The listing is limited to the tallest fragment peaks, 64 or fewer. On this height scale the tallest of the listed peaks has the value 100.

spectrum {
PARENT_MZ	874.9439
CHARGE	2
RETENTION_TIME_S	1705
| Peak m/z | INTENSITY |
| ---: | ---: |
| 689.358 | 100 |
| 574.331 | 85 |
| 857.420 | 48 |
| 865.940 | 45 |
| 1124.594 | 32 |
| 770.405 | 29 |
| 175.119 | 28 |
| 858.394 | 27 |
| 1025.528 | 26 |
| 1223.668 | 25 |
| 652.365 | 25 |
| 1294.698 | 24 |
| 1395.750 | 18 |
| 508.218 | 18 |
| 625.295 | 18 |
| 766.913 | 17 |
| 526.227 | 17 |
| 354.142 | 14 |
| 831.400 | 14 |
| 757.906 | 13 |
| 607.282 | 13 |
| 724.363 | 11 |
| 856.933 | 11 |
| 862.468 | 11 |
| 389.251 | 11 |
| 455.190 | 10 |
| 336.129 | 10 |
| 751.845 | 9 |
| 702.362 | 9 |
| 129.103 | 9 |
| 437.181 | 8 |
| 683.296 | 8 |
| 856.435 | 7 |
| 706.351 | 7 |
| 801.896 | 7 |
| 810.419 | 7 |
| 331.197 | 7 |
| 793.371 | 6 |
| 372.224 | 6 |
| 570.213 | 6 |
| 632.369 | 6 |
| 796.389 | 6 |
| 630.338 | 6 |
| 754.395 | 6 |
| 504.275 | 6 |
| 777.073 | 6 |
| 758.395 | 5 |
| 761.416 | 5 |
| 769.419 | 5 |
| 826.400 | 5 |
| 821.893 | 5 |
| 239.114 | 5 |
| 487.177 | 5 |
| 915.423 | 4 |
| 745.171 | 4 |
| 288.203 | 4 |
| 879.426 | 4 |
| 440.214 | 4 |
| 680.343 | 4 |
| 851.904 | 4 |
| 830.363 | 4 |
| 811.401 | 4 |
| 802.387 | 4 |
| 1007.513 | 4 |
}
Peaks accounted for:
y3 +NKK: 389.251
y4 +D: 504.275
y5 +K: 632.369
y6 +E: 761.416
y7 +T: 862.468
y8 +Y: 1025.528
y9 +V: 1124.594
y10 +V: 1223.668
y11 +A: 1294.698
y12 +T: 1395.750
y13^2 +H: 766.913
y14^2 +S: 810.419
b3 +ESH: 354.142
b4 +T: 455.190
b5 +A: 526.227
b6 +V: 625.295
b7 +V: 724.363
b14^2: 801.896
y1-18: 129.103
y3-17: 372.224
y8-18: 1007.513
y13-18^2: 757.906
y13-17^2: 758.395
b3-18: 336.129
b4-18: 437.181
b5-18: 508.218
b6-18: 607.282
b7-18: 706.351
b14-17^2: 793.371
precursor-18^2: 865.940
internal HT: 239.114
Candidate: ESHTAVVYTEKDNKK (prob. 99%)
Formula: C75H121N21O27
Matched intensity: 46%
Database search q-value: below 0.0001
Organism: Homo sapiens
Observed mass: 1747.873 Da
Stretches of unproven order: N13-K14

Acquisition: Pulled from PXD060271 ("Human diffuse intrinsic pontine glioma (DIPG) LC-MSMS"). The sample material stems from Homo sapiens. Sample conditions: material: cells; extract: anti-Flag immunoprecipitation. Digestion: trypsin. Acquisition details: instrument Q Exactive HF, fragmentation HCD.